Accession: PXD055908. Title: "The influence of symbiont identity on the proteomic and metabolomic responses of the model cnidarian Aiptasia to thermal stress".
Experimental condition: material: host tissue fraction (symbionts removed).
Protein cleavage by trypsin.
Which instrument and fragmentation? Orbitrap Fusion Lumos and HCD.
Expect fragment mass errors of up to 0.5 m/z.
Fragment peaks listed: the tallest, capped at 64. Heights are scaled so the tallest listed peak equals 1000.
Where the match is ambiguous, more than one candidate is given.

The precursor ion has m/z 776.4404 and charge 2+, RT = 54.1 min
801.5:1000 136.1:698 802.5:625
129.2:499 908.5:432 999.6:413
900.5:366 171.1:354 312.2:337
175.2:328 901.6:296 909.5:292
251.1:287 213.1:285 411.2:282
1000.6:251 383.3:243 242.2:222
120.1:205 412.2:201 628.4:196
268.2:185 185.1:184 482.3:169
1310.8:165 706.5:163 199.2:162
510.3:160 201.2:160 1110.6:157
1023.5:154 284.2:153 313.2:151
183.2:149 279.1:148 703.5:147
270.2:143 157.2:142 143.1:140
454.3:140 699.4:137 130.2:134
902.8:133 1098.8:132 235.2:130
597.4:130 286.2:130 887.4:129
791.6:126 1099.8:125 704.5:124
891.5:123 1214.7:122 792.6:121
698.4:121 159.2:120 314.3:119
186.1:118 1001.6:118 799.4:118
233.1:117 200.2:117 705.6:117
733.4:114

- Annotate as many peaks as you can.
  175.2 is y1 +R, 801.5 is y7, 900.5 is y8 +V, 999.6 is y9 +V, 1098.8 is y10 +V, 1310.8 is y12 +PD, 171.1 is b2 +VA, 242.2 is b3 +A, 454.3 is b5 +PD, 157.2 is y1-H2O, 733.4 is b8-H2O, 143.1 is a2, 802.5 is y7 isotope, 1000.6 is y9 isotope

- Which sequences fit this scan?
  VAAPDVVVPTIDTVR (99%)

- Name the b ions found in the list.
  b2, b3 and b5.

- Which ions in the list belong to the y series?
  y1, y7, y8, y9, y10 and y12.

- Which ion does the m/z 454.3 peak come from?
  The m/z 454.3 peak is b5, meaning the first 5 residues (VAAPD), charge 1+.